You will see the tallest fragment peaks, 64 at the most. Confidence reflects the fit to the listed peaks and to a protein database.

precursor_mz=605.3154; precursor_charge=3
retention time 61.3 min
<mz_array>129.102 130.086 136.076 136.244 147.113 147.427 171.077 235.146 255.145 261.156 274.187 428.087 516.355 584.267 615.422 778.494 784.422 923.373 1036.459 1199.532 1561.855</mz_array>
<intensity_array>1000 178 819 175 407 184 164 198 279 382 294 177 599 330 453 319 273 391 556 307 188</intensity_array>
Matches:
  TNFREDC(+57.02)LYVGIAKK (probable, 90%)
Modified residues: carbamidomethylation on C7 | Elemental formula: C80H128N22O24S | Explained intensity: 66% | Residues whose order the peaks leave open: T1-C7, G11-K14
Ion assignments:
129.102,y1-H2O
130.086,y1-NH3
136.076,Imm-Y
147.113,y1
516.355,y5
615.422,y6
778.494,y7
923.373,b7
1036.459,b8
1199.532,b9

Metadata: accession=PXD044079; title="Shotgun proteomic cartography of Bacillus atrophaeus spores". The sample was sourced from Bacillus atrophaeus ATCC 9372. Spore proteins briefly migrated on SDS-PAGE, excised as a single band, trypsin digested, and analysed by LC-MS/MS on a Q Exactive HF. Enzyme used for proteolysis: trypsin. Which instrument? Q Exactive HF.